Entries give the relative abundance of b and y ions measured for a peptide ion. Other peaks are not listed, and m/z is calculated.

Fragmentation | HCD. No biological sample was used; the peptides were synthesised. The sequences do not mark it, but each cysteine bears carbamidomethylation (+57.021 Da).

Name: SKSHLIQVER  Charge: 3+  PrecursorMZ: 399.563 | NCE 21
175.119 [9] y1, 202.119 [2] y3²⁺, 216.134 [5] b2, 220.616 [4] b4²⁺, 266.148 [6] y4²⁺, 277.158 [21] b5²⁺,
304.162 [8] y2, 322.690 [13] y5²⁺, 333.700 [47] b6²⁺, 379.232 [4] y6²⁺, 397.730 [21] b7²⁺, 403.230 [39] y3,
440.225 [27] b4, 447.264 [4] b8²⁺, 447.761 [4] y7²⁺, 491.277 [66] y8²⁺, 511.785 [2] b9²⁺, 531.289 [100] y4,
553.309 [39] b5, 555.325 [9] y9²⁺, 644.373 [27] y5, 666.393 [7] b6, 757.457 [8] y6, 794.452 [2] b7

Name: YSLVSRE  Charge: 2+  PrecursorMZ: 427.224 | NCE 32
251.103 [16] b2, 304.162 [2] y2, 391.194 [38] y3, 490.262 [69] y4, 603.346 [84] y5, 690.378 [100] y6

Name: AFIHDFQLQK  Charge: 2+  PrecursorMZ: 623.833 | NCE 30
147.113 [59] y1, 219.113 [64] b2, 275.171 [17] y2, 332.197 [10] b3, 388.255 [14] y3, 430.208 [12] b7²⁺,
458.238 [100] y7²⁺, 469.256 [13] b4, 514.780 [52] y8²⁺, 584.283 [18] b5, 588.314 [23] y9²⁺, 663.382 [27] y5,
731.351 [13] b6, 778.409 [51] y6, 859.410 [40] b7, 915.468 [80] y7, 972.494 [23] b8, 1028.552 [23] y8,
1100.552 [9] b9

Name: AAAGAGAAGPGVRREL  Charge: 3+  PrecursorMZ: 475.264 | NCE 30
143.081 [30] b2, 214.119 [5] b3, 271.140 [7] b4, 342.177 [2] b5, 399.199 [1] b6, 413.748 [1] y7²⁺,
442.259 [7] y8²⁺, 477.778 [11] y9²⁺, 513.296 [11] y10²⁺, 541.807 [68] y11²⁺, 577.325 [28] y12²⁺, 605.836 [97] y13²⁺,
641.355 [100] y14²⁺, 676.873 [8] y15²⁺

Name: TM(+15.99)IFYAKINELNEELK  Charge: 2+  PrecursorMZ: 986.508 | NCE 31
147.113 [23] y1, 249.090 [100] b2, 260.197 [31] y2, 362.174 [69] b3, 389.239 [8] y3, 509.243 [15] b4,
518.282 [8] y4, 632.325 [23] y5, 650.859 [8] y11²⁺, 732.391 [15] y12²⁺, 745.409 [19] y6, 805.925 [23] y13²⁺,
856.914 [8] b14²⁺, 862.467 [19] y14²⁺, 874.452 [15] y7, 988.495 [42] y8, 1101.579 [46] y9, 1229.674 [38] y10,
1300.711 [54] y11, 1463.774 [42] y12, 1610.842 [31] y13, 1723.927 [12] y14